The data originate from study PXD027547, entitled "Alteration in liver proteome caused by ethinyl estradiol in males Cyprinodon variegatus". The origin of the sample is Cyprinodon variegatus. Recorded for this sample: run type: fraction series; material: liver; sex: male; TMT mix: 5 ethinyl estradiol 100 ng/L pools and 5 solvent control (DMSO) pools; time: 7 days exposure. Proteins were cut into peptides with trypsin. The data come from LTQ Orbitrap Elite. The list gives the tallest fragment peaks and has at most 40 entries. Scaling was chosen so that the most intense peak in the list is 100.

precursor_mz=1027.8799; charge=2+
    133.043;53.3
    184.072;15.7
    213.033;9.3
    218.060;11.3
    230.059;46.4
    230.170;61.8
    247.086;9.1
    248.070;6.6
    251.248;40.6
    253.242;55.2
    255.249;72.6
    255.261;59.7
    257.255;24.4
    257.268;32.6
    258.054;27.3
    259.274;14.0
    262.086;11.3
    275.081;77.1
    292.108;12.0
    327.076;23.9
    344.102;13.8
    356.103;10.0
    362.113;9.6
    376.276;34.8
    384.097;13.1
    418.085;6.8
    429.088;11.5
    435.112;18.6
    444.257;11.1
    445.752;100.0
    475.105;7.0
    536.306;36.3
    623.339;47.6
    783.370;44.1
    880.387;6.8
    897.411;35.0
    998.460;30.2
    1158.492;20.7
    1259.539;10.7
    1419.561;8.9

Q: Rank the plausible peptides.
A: C[Carbamidomethyl]NC[Carbamidomethyl]GGSC[Carbamidomethyl]TC[Carbamidomethyl]TNC[Carbamidomethyl]SC[Carbamidomethyl]K[TMT6plex]
Match confidence: almost certain
Lower-ranked matches: none close

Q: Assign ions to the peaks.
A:
  376.276 y1
  536.306 y2
  623.339 y3
  783.370 y4
  897.411 y5
  998.460 y6
  1158.492 y7
  1259.539 y8
  1419.561 y9
  275.081 b2
  435.112 b3
  880.387 y5-NH3
  258.054 b2-NH3
  418.085 b3-NH3
  475.105 b4-NH3
  133.043 a1
  247.086 a2
  218.060 int C[Carbamidomethyl]G
  230.059 int SC[Carbamidomethyl]-H2O
  248.070 int SC[Carbamidomethyl]
  262.086 int C[Carbamidomethyl]T
  344.102 int NC[Carbamidomethyl]S-H2O
  362.113 int NC[Carbamidomethyl]S
  230.170 intact tag

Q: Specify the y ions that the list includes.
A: y1, y2, y3, y4, y5, y6, y7, y8 and y9.

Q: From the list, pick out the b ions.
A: b2 and b3.

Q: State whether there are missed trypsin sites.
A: Count: 0.